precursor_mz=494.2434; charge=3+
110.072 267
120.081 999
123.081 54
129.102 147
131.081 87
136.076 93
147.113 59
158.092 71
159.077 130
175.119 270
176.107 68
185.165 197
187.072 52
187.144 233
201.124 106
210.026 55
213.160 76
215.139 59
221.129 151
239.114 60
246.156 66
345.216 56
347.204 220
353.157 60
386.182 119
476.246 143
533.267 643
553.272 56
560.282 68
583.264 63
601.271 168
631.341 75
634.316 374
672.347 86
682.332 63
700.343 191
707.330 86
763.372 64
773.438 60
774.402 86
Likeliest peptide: TFHTGGVFTGETAR [confident]
Calculated mass: 1479.7106 Da
Share of listed intensity explained: 73%
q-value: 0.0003
Measured neutral mass: 1479.708 Da
Annotated peaks:
- y(1), 175.119
- y(2), 246.156
- y(3), 347.204
- y(4), 476.246
- y(5), 533.267
- y(6), 634.316
- b(3), 386.182
- b(6), 601.271
- b(7), 700.343
- y(1)-NH3, 158.092
- y(7)-H2O, 763.372
- b(6)-H2O, 583.264
- b(7)-H2O, 682.332
- a(2), 221.129
- a(7), 672.347
- int TG-CO, 131.081
- int TG, 159.077
- int GE, 187.072
- int HT, 239.114
- int HTGG, 353.157
- immonium H, 110.072
- immonium F, 120.081

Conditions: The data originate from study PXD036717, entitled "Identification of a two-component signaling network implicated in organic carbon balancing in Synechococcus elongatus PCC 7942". The analysed material came from Synechococcus elongatus PCC 7942 = FACHB-805. The sample: strain: PCC 7942; material: cells; genotype: sucrose export strain (CscB-SPS); extract: streptavidin-enriched biotinylated proteins; comparison: RpaA-APEX2 bait versus parent strain without fusion. Digestion enzyme: trypsin. The mass spectrometer was Q Exactive. Fragment m/z values are singly charged equivalents where a charge could be assigned, and as recorded otherwise.